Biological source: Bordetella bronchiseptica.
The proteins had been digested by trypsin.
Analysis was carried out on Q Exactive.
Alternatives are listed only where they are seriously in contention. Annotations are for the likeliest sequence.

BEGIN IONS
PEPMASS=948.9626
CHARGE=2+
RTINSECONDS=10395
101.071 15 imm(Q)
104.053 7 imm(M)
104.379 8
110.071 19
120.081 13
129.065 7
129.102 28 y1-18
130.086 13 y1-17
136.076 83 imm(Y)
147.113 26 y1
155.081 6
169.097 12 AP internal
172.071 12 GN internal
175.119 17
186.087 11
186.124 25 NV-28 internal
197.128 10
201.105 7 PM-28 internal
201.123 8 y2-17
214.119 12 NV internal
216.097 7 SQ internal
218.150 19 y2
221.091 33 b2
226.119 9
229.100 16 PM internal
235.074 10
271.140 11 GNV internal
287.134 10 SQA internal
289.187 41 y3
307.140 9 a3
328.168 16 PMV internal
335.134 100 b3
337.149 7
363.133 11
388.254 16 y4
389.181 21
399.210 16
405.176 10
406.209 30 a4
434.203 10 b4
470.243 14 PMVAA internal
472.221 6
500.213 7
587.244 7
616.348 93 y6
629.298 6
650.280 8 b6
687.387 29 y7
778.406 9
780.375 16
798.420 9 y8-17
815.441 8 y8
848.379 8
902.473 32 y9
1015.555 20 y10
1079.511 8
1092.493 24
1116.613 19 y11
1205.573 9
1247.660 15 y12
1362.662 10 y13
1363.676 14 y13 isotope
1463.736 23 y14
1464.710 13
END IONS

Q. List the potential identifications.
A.
- YGNVTDMTLSQAPMVAAK (99%)

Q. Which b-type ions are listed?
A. b2, b3, b4 and b6.